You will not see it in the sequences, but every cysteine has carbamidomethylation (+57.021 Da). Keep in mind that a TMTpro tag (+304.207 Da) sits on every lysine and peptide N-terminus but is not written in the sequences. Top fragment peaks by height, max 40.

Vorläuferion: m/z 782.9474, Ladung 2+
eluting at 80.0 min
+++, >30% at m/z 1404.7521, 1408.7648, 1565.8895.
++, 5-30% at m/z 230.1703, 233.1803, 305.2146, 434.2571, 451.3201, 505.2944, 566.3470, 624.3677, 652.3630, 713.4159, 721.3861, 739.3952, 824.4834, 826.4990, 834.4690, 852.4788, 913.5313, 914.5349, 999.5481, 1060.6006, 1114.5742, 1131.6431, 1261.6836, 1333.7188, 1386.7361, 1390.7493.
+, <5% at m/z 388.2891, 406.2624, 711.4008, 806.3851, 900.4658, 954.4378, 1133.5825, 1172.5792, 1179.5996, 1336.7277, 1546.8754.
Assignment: EAFSLFDK, 99%
Mods: only the fixed ones
Elemental formula: C61[13C]14H115N11[15N]4O20
Precursor mass error: +0.5 ppm
Cleavages seen: 7 of 7
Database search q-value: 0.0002
Observed mass: 1563.880 Da
Ions assigned:
305.2146: cleaved tag
406.2624: a1+
434.2571: b1+
451.3201: y1+
505.2944: b2+
566.3470: y2+
624.3677: a3+
652.3630: b3+
711.4008: a4+
713.4159: y3+
721.3861: b4-H2O+
739.3952: b4+
824.4834: a5+
826.4990: y4+
834.4690: b5-H2O+
852.4788: b5+
913.5313: y5+
914.5349: y5+ 13C
999.5481: b6+
1060.6006: y6+
1114.5742: b7+
1131.6431: y7+

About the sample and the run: The sample analysed here came from Rattus norvegicus. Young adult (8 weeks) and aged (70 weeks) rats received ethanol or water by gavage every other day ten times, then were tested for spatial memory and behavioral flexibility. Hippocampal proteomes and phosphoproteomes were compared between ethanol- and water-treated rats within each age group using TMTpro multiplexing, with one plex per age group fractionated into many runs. Sample details: material: hippocampus; time: aged (70 weeks old at start); tmt mix: ethanol gavage and water gavage rats; fraction: 9. Proteins were proteolysed with trypsin. MS instrument: Q Exactive HF.